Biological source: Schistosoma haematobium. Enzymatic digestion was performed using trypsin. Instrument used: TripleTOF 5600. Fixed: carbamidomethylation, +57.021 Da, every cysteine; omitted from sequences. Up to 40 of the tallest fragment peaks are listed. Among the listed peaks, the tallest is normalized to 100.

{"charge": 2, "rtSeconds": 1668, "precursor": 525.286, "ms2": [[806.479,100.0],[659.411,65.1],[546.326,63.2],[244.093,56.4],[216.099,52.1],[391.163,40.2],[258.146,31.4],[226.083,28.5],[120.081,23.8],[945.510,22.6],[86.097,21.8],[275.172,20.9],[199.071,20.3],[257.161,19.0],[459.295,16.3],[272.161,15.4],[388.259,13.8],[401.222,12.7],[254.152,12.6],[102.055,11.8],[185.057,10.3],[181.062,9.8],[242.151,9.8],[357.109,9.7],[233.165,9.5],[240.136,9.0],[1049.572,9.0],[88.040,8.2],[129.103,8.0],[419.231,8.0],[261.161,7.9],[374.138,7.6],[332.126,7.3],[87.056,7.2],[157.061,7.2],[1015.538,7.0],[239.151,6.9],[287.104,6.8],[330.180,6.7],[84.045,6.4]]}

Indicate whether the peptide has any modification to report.
No, none.

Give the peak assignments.
* 275.172 = y2
* 388.259 = y3
* 459.295 = y4
* 546.326 = y5
* 659.411 = y6
* 806.479 = y7
* 244.093 = b2
* 391.163 = b3
* 129.103 = y1-H2O
* 257.161 = y2-H2O
* 258.146 = y2-NH3
* 226.083 = b2-H2O
* 374.138 = b3-NH3
* 87.056 = a1
* 216.099 = a2
* 1049.572 = p
* 233.165 = internal FL-CO
* 242.151 = internal IQ
* 254.152 = internal LSA-H2O
* 261.161 = internal FL
* 272.161 = internal LSA
* 419.231 = internal FLSA
* 84.045 = Imm-E-H2O
* 86.097 = Imm-L/I
* 102.055 = Imm-E
* 120.081 = Imm-F

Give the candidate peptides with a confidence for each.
{"NEFLSAIQK": "99%"}